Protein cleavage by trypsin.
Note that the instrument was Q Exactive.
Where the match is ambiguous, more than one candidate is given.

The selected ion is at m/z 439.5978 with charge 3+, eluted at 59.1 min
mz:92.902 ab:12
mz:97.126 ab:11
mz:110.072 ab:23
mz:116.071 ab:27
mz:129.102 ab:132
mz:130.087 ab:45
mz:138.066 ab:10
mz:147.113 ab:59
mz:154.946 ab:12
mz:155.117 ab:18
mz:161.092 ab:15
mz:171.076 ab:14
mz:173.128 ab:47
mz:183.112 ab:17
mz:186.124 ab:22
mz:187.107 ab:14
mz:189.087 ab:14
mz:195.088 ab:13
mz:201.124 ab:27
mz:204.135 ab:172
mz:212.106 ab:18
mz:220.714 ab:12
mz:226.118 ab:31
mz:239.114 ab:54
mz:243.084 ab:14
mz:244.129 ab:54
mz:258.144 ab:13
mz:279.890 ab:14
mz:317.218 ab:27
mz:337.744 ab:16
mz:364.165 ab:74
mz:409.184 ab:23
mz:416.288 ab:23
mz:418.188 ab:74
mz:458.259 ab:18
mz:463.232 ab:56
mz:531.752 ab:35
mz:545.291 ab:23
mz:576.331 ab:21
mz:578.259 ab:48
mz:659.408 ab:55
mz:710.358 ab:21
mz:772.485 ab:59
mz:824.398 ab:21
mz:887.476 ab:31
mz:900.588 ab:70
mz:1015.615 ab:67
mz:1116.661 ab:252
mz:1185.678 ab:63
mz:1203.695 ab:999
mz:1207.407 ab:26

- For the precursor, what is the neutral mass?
  Take the m/z, subtract 1.00728, multiply what remains by 3, and you get 1315.772 Da.

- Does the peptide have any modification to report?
  No, nothing to report.

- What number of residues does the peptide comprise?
  12 residues in total.

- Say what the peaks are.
    129.102 y1-H2O
  130.087 y1-NH3
  147.113 y1
  161.092 int ST-CO
  171.076 int ST-H2O
  173.128 a2
  183.112 b2-H2O
  186.124 y2-H2O
  187.107 y2-NH3
  189.087 int ST
  201.124 b2
  204.135 y2
  244.129 int DK
  317.218 y3
  416.288 y4
  458.259 int TDKI
  545.291 b5
  659.408 y6
  772.485 y7
  900.588 y8
  1015.615 y9
  1116.661 y10
  1185.678 y11-H2O
  1203.695 y11

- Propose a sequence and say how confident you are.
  {"ISTDKIKDVIGK": "99%"}

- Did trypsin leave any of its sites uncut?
  The number of missed sites is 2: after K5 and K7.

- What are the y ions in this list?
  y1, y2, y3, y4, y6, y7, y8, y9, y10 and y11.